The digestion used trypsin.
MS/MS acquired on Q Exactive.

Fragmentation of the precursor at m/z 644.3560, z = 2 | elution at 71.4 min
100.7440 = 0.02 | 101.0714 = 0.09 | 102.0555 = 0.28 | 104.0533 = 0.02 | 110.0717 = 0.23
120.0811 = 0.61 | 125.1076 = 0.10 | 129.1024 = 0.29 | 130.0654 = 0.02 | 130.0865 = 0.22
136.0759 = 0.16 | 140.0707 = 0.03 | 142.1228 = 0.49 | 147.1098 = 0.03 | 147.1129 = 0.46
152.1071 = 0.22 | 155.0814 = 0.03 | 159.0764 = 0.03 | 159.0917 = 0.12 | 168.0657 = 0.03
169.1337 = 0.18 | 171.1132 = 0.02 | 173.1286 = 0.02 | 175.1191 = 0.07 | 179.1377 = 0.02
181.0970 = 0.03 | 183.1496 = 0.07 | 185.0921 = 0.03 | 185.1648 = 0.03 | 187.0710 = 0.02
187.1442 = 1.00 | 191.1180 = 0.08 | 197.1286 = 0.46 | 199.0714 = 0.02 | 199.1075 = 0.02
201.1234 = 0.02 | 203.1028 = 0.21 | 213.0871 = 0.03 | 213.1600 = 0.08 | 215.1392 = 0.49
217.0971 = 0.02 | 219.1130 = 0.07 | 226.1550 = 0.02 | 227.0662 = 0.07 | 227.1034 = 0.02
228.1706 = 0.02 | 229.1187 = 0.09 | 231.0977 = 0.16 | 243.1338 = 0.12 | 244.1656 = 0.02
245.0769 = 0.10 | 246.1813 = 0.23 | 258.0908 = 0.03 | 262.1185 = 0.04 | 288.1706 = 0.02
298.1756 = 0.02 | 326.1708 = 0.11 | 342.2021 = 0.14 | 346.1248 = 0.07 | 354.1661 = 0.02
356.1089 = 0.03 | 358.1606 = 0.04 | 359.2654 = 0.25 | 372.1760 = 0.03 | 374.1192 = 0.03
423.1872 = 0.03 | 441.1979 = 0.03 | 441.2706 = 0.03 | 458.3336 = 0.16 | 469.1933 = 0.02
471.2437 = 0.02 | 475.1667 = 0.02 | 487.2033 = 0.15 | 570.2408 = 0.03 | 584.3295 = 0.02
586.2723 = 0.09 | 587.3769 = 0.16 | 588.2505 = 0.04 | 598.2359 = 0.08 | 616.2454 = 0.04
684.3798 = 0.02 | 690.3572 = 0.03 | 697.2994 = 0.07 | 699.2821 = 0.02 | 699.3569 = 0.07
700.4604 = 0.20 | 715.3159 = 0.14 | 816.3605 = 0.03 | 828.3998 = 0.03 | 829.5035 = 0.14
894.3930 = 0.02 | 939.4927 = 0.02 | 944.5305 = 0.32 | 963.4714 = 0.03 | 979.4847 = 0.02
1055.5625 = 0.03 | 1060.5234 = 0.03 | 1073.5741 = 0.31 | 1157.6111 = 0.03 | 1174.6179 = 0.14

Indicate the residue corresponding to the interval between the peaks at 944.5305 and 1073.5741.
Here the gap is 129.0436, a match for glutamate (E) with its residue mass of 129.0426.

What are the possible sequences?
LTEDELEVIVK
Conf.: confident, 99%

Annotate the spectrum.
a2 = 187.1442, b2 = 215.1392, b2-H2O = 197.1286, y1 = 147.1129, y8 = 944.5305, y9 = 1073.5741, y1-H2O = 129.1024, imm(E) = 102.0555, y3 = 359.2654, y2 = 246.1813, y1-NH3 = 130.0865, internal TE-CO = 203.1028, y6 = 700.4604, internal TE = 231.0977, y4 = 458.3336, y5 = 587.3769, internal EDEL = 487.2033, internal LEV = 342.2021, y10 = 1174.6179, y7 = 829.5035, internal EL = 243.1338, b3-H2O = 326.1708, internal ED = 245.0769, internal EV = 229.1187, internal VI = 213.1600, internal TED = 346.1248, internal ED-H2O = 227.0662, b5 = 588.2505, internal DEL = 358.1606, y9-H2O = 1055.5625, internal EDE-H2O = 356.1089, internal TE-H2O = 213.0871, b5-H2O = 570.2408, internal EDE = 374.1192, b4-H2O = 441.1979, internal VI-CO = 185.1648, internal ELE = 372.1760, internal EVIV = 441.2706, internal ELEV = 471.2437, internal ELE-H2O = 354.1661, internal TEDE = 475.1667, internal EV-CO = 201.1234, y2-H2O = 228.1706

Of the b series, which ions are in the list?
b2 and b5.